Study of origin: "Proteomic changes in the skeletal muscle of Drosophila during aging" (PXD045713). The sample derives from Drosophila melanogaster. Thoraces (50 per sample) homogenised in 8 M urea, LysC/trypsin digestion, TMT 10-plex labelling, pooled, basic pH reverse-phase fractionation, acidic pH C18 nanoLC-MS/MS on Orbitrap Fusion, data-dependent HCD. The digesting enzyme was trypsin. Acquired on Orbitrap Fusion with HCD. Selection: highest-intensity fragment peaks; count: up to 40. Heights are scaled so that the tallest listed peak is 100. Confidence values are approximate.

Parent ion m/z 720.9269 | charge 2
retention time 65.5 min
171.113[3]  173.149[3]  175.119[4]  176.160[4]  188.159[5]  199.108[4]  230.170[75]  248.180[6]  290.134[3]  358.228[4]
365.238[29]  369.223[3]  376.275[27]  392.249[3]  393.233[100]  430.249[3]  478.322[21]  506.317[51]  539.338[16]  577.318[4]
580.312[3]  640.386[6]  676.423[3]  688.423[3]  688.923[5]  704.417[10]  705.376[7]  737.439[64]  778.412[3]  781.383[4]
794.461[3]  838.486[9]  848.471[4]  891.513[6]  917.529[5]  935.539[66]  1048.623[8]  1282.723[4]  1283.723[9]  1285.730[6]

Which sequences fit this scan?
{"(tmt)-YIPTPTYK(tmt)": "high"}

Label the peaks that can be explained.
171.113 PT-CO internal, 199.108 PT internal, 230.170 intact tag, 365.238 a1, 369.223 y4++, 376.275 y1, 393.233 b1, 478.322 a2, 506.317 b2, 539.338 y2, 640.386 y3, 676.423 a4, 704.417 b4, 737.439 y4, 838.486 y5, 917.529 y6-H2O, 935.539 y6, 1048.623 y7

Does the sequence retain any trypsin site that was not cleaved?
No.

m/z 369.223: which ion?
The peak at m/z 369.223 is y4++: the last 4 residues (PTYK), charge 2+.